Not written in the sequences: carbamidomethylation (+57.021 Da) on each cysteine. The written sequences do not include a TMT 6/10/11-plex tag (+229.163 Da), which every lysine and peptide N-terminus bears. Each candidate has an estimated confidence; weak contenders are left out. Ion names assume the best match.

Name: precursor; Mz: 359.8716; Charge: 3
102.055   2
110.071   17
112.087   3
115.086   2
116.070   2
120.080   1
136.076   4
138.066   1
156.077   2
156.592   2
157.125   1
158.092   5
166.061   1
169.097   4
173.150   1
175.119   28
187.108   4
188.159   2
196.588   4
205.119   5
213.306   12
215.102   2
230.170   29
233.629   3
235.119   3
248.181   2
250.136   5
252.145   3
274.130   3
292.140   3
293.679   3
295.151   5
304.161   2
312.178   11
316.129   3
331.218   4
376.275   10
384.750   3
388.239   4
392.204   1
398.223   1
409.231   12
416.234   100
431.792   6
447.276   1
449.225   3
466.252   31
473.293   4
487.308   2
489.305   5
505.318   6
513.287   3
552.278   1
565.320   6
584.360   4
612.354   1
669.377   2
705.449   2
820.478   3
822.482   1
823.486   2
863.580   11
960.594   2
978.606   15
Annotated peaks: 175.12 [y(1) +R], 312.18 [y(2) +H], 156.59 [y(2)++], 409.23 [y(3) +P], 205.12 [y(3)++], 466.25 [y(4) +G], 233.63 [y(4)++], 565.32 [y(5) +V], 416.23 [b(2) +EG], 513.29 [b(3) +P], 612.35 [b(4) +V], 669.38 [b(5) +G], 158.09 [y(1)-NH3], 295.15 [y(2)-NH3], 392.20 [y(3)-NH3], 449.23 [y(4)-NH3], 398.22 [b(2)-H2O], 331.22 [a(1)], 388.24 [a(2)], 584.36 [a(4)], 235.12 [int(PH)], 292.14 [int(GPH)], 102.06 [immonium E], 110.07 [immonium H], 112.09 [immonium R-NH3], 230.17 [whole tag]
Putative peptide: EGPVGPHR, 0.99
PTMs: only the fixed ones
Precursor mass error: -0.0 ppm
Matched intensity: 67%
Source protein: Zinc finger protein 687 (ZNF687, Q8N1G0)
Protein's organism: Homo sapiens

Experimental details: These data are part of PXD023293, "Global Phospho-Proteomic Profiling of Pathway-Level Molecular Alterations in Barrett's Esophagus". The biological source of the sample is Homo sapiens. The sample: material: esophageal biopsy; multiplexed: Barrett's esophagus, paired adjacent normal and non-Barrett's control biopsies. The digestion used trypsin. Instrument | Q Exactive HF-X. Where isotope peaks gave a fragment's charge, it was converted to its singly charged m/z.